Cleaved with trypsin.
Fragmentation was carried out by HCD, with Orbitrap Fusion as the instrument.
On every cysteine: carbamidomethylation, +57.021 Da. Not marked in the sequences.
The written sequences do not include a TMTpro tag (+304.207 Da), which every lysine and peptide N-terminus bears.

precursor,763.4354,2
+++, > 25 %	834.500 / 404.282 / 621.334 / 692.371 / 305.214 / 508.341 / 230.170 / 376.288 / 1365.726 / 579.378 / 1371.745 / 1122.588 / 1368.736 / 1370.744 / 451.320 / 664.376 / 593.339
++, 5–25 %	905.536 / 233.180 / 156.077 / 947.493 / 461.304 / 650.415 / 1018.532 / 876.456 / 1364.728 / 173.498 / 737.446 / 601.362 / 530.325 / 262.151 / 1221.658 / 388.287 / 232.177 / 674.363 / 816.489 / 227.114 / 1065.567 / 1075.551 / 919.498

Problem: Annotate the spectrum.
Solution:
451.320: y1 +K
508.341: y2 +G
579.378: y3 +A
650.415: y4 +A
737.446: y5 +S
834.500: y6 +P
905.536: y7 +A
1065.567: y8 +C
1122.588: y9 +G
404.282: b1 +V
461.304: b2 +G
621.334: b3 +C
692.371: b4 +A
876.456: b6 +PS
947.493: b7 +A
1018.532: b8 +A
1075.551: b9 +G
816.489: y6-H2O
674.363: b4-H2O
376.288: a1
593.339: a3
664.376: a4
919.498: a7
305.214: intact tag

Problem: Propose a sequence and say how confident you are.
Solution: VGCAPSAAGK [secure]

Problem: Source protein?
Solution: Neurexin-2 (Nrxn2, Q63374), residues 801 to 810; it is shared, with other genes numbering 1.

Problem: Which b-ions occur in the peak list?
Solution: b1, b2, b3, b4, b6, b7, b8 and b9.

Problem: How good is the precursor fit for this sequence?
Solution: A theoretical m/z of 763.4362 puts the error at -1.1 ppm.

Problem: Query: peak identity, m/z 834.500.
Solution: That peak, m/z 834.500, is y6: the last 6 residues (PSAAGK), charge 1+.